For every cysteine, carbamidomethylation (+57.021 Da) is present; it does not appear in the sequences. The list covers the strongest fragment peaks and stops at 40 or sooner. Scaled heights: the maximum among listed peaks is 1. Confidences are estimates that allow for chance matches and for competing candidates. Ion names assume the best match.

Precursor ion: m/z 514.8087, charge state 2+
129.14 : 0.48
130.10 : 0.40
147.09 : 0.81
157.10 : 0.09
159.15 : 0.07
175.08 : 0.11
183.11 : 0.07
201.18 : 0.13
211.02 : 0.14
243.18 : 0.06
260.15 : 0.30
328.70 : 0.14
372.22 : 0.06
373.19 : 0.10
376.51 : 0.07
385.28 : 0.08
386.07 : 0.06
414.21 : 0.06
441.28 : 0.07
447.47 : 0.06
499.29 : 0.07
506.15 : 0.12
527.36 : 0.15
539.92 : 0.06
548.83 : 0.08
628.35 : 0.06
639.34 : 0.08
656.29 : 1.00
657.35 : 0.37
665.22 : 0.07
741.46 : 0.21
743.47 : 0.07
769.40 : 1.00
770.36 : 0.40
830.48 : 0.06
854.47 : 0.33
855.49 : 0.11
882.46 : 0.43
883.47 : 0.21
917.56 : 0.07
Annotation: y_1 = 147.09, y_2 = 260.15, y_3 = 373.19, y_7 = 743.47, y_7²⁺ = 372.22, b_4 = 414.21, b_5 = 527.36, b_6 = 656.29, b_6²⁺ = 328.70, b_7 = 769.40, b_7²⁺ = 385.28, b_8 = 882.46, y_2-NH3 = 243.18, b_6-NH3 = 639.34, a_1 = 129.14, a_5 = 499.29, a_6 = 628.35, a_7 = 741.46, b_6 iso1 = 657.35, b_7 iso1 = 770.36, b_8 iso1 = 883.47
Proposed sequence: RQ(+0.98)GALELIK (prob. 95%)
Modifications: deamidation on Q2
Elemental formula: C45H81N13O14
Intensity explained: 74%
Cleavages seen: 6 of 8
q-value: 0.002
Species: Homo sapiens
Precursor neutral mass: 1027.603 Da

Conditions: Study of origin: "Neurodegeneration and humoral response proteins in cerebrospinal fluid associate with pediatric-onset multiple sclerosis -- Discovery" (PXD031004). The sample originates from Homo sapiens. The sample was digested using trypsin. Note that the instrument was Orbitrap Fusion. Fragment m/z values are accurate only to about 0.5.